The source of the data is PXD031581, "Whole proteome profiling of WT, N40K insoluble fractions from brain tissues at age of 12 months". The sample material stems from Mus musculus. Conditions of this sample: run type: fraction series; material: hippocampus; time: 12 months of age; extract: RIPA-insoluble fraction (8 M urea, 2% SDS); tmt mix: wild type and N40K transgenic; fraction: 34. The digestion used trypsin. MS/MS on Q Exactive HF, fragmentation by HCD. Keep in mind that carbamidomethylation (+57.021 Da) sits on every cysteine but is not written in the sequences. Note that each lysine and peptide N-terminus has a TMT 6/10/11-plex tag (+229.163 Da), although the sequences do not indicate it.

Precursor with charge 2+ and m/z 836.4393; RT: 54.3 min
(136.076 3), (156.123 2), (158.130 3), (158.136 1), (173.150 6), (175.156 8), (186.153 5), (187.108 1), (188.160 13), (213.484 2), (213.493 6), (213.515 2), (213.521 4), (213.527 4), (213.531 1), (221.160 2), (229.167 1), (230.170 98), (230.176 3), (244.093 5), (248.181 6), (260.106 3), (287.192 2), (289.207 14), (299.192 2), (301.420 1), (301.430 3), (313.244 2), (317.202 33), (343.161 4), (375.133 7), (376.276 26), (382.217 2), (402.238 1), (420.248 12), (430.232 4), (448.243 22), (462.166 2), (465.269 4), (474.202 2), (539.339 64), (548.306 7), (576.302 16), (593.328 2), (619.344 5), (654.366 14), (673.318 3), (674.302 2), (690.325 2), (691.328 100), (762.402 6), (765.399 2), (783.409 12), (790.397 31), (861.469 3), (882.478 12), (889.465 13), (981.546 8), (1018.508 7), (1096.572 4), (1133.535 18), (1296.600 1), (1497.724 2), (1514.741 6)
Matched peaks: 376.276: y1 +K, 539.339: y2 +Y, 654.366: y3 +D, 783.409: y4 +E, 882.478: y5 +V, 981.546: y6 +V, 1096.572: y7 +D, 317.202: b1 +S, 448.243: b2 +M, 576.302: b3 +Q, 691.328: b4 +D, 790.397: b5 +V, 889.465: b6 +V, 1018.508: b7 +E, 1133.535: b8 +D, 1296.600: b9 +Y, 765.399: y4-H2O, 430.232: b2-H2O, 673.318: b4-H2O, 674.302: b4-NH3, 289.207: a1, 420.248: a2, 548.306: a3, 762.402: a5, 861.469: a6, 244.093: internal QD, 260.106: internal MQ, 343.161: internal QDV, 375.133: internal MQD, 474.202: internal MQDV, 136.076: Y immonium, 230.170: whole tag
Sequences that fit: {"SMQDVVEDYK": 0.99}
PTMs: only the fixed ones; Elemental formula: C67[13C]8H120N14[15N]2O24S; Monoisotopic mass: 1670.8591 Da; Precursor error: +2.9 ppm; Bonds covered: 9 of 9